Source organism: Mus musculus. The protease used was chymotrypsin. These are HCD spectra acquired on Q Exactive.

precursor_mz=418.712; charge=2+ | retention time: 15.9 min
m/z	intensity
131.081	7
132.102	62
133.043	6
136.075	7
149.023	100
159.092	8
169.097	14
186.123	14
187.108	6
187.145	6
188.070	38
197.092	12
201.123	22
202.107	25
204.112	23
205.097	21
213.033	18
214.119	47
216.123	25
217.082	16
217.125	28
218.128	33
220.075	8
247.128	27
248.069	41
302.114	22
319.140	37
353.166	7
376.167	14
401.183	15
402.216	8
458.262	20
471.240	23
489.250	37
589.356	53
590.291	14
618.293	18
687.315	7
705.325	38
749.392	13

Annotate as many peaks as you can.
132.102 -> y1 +L, 247.128 -> y2 +D, 589.356 -> y5 +KLT, 749.392 -> y6 +C(cam), 248.069 -> b2 +SC(cam), 376.167 -> b3 +K, 489.250 -> b4 +L, 590.291 -> b5 +T, 705.325 -> b6 +D, 353.166 -> b6++, 471.240 -> b4-H2O, 687.315 -> b6-H2O, 220.075 -> a2, 402.216 -> int. C(cam)KL, 458.262 -> int. KLTD, 133.043 -> Imm-C(cam)

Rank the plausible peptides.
{"SC(cam)KLTDL": "very strong, 99%"}

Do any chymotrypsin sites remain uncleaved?
Yes: after L4 (1 in all).

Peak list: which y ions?
y1, y2, y5 and y6.